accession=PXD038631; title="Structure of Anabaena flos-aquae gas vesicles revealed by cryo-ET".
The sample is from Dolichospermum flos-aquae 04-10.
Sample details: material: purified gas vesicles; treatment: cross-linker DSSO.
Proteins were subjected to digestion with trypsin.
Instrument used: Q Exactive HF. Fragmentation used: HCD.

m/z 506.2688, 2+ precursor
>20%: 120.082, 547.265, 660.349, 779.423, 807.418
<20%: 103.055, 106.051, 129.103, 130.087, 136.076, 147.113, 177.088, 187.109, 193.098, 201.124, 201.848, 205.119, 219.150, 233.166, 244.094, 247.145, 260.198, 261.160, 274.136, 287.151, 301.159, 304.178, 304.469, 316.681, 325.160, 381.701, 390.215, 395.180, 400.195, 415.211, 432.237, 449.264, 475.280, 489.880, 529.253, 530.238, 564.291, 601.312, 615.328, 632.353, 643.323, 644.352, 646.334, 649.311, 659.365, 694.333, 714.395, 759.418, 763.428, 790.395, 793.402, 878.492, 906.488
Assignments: {"106.051": "y1 +S", "205.119": "y2 +V", "304.178": "b2 +FR", "432.237": "b3 +Q", "547.265": "b4 +D", "274.136": "b4²⁺", "660.349": "b5 +L", "807.418": "b6 +F", "906.488": "b7 +V", "187.109": "y2-H2O", "287.151": "b2-NH3", "415.211": "b3-NH3", "529.253": "b4-H2O", "530.238": "b4-NH3", "643.323": "b5-NH3", "790.395": "b6-NH3", "632.353": "a5", "779.423": "a6", "878.492": "a7", "219.150": "FV-CO internal", "233.166": "LF-CO internal", "244.094": "QD internal", "247.145": "FV internal", "261.160": "LF internal", "400.195": "RQD internal", "120.082": "immonium F"}
Candidate: FRQDLFVS
Chance of being right: 99%
Alternatives: n/a
Precursor error: +4.5 ppm; Matched intensity: 85%; Backbone bonds with an ion: 6 of 7; Observed mass: 1010.523 Da; Specificity: one end was not made by the enzyme